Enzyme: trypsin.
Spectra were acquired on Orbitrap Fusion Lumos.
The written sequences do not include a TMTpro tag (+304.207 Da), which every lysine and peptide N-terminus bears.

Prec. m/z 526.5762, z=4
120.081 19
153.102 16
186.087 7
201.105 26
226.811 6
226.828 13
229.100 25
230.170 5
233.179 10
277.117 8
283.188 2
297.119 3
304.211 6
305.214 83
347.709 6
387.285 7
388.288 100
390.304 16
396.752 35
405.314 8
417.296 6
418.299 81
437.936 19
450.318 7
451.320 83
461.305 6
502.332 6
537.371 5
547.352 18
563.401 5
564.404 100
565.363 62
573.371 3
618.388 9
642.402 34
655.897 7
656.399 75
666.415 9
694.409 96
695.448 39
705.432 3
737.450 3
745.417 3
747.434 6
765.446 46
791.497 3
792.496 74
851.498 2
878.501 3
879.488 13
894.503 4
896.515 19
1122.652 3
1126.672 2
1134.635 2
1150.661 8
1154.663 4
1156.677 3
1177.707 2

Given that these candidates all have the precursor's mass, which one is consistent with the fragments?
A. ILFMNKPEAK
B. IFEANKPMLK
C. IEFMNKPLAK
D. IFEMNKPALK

Answer: B
Ion types: b and y; matched: 2 for A, 11 for B, 4 for C and 6 for D.

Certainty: 99%
Fragment annotation:
mz,ion
120.081,imm. F
186.087,internal AN
201.105,internal PM-CO
229.100,internal PM
277.117,internal FE
305.214,cleaved tag
390.304,a1
396.752,y4++
418.299,b1
451.320,y1
537.371,a2
547.352,b2-H2O
564.404,y2
565.363,b2
618.388,internal ANK
656.399,b6++
666.415,a3
694.409,b3
695.448,y3
737.450,a4
747.434,b4-H2O
765.446,b4
792.496,y4
851.498,a5
879.488,b5